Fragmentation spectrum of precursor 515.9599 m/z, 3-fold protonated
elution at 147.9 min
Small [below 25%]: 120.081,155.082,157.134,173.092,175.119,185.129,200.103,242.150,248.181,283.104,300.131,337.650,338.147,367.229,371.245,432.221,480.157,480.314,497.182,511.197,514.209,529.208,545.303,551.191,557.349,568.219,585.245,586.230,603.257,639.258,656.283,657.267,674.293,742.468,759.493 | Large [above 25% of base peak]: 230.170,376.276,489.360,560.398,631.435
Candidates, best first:
* QGNMTAALQAALK[+229.1629], almost certain, 99%
Calculated monoisotopic mass: 1544.8548 Da | Mass error: +2.0 ppm | Explained intensity: 76% | Cleavages seen: 8 of 12 | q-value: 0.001 | From protein: Actin-related protein 2/3 complex subunit 5 (ARPC5, O15511) | Measured neutral mass: 1544.858 Da | Order taken from the database: Q1-N3, M4-A6
Peak annotations: y1 at 376.276; y2 at 489.360; y3 at 560.398; y4 at 631.435; y5 at 759.493; b3 at 300.131; b6 at 603.257; b7 at 674.293; y5-17 at 742.468; b3-17 at 283.104; b5-18 at 514.209; b6-18 at 585.245; b6-17 at 586.230; b7-18 at 656.283; b7-17 at 657.267; TA-18 internal at 155.082; AL-28 internal at 157.134; TA internal at 173.092; AL internal at 185.129; QA internal at 200.103; LQ internal at 242.150; cleaved tag at 230.170

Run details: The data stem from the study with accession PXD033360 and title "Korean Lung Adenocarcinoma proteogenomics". Organism of origin: Homo sapiens. The sample: material: lung tissue; clinical group: never-smoker lung adenocarcinoma without EGFR or ALK alteration; extract: tryptic peptides, high-pH reversed-phase fraction, global proteome; fraction: 19. Peptides were produced with trypsin as the protease. Spectra were acquired by HCD fragmentation; the instrument was Q Exactive.